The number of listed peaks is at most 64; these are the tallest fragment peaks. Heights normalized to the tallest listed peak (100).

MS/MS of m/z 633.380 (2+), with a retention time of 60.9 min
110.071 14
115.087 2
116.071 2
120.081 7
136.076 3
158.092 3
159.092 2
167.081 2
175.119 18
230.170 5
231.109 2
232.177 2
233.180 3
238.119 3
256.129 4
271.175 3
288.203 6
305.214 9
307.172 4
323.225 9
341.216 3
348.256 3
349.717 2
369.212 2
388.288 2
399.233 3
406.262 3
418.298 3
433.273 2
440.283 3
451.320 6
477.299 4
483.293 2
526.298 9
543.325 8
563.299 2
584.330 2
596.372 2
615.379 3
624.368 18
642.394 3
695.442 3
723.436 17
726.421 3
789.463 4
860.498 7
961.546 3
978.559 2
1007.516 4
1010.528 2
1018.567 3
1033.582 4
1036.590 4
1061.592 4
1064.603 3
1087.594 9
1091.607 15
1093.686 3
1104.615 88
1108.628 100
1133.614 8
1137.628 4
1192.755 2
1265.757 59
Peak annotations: 120.081 [immonium F], 158.092 [y1-NH3], 175.119 [y1], 238.119 [internal-PSA-H2O], 256.129 [internal-PSA], 271.175 [y2-NH3], 288.203 [y2], 305.214 [cleaved tag], 369.212 [internal-PSAL], 406.262 [b1], 477.299 [b2], 526.298 [y5-NH3], 543.325 [y5], 596.372 [a3], 624.368 [b3], 642.394 [y6], 695.442 [a4], 723.436 [b4], 789.463 [y7], 860.498 [y8], 978.559 [b7], 1265.757 [prec]
Best hit: [TMTpro]-TAFVPSALR
Certainty: 99%
Matched intensity: 36%; Bonds covered: 6 of 8; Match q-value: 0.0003; Protein match: long-chain-fatty-acid--CoA ligase (Slc27a3, A6J6L8); Species: Rattus norvegicus; Stretches of unproven order: P5-A7

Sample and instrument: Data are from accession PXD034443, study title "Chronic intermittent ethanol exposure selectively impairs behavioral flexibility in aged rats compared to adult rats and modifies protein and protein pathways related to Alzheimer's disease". The sample originates from Rattus norvegicus. The sample: material: hippocampus; time: aged (70 weeks old at start); tmt mix: ethanol gavage and water gavage rats; fraction: 12. The proteins had been digested by trypsin. Instrument: Q Exactive HF.